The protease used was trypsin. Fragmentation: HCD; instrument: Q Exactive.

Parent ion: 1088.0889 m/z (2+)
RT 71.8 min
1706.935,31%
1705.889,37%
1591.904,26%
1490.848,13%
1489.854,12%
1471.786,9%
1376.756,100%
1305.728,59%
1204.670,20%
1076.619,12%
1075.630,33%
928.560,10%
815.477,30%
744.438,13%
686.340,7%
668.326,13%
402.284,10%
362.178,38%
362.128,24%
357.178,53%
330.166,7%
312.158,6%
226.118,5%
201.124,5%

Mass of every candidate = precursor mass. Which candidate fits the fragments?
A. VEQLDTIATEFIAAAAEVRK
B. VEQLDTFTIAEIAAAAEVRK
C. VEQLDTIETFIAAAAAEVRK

A fits best. Tally of matched b and y ions: 11 for A, 8 for B and 8 for C.

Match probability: 0.90
Peak annotations: a2 201.124 | internal LDT-H2O 312.158 | internal LDT 330.166 | b3 357.178 | y3 402.284 | b6-H2O 668.326 | b6 686.340 | y7 744.438 | y8 815.477 | y9 928.560 | y10 1075.630 | y11 1204.670 | y12 1305.728 | y13 1376.756 | y14 1489.854 | y14 M+1 1490.848